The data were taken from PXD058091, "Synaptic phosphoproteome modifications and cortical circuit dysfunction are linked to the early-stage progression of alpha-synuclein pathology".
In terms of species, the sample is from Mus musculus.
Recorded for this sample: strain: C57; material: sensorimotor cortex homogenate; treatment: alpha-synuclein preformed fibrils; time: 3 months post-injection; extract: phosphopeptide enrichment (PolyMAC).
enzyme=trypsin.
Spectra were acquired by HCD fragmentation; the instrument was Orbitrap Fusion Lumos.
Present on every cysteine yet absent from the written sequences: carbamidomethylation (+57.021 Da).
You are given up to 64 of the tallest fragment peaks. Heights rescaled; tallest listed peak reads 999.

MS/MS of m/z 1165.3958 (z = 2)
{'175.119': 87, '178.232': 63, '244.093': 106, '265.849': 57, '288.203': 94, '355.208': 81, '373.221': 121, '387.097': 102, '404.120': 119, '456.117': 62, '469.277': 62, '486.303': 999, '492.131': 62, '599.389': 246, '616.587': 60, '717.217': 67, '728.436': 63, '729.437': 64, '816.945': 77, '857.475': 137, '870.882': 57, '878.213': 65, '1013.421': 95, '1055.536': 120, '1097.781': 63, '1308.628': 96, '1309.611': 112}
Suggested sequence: QDCCGNCS(+79.97)DS(+79.97)EEELPTRL (90%)
Chemical formula: C82H134N26O43P2S3
Calculated monoisotopic mass: 2328.7735 Da
Mass error: +1.5 ppm
Matched intensity: 68%
Bond coverage: 7 of 17
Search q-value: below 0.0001
From protein: G protein-coupled receptor kinase 6 (Grk6, O70293)
Protein positions: 559-576
Species: Mus musculus
Precursor neutral mass: 2328.777 Da
Ion assignments: b2 = 244.09, y2 = 288.20, int(PTR) = 355.21, b3-NH3 = 387.10, b3 = 404.12, y4-NH3 = 469.28, y4 = 486.30, int(CCGN) = 492.13, y5 = 599.39, b6-H2O = 717.22, y6 = 728.44, y7 = 857.48, y9-H3PO4 = 1055.54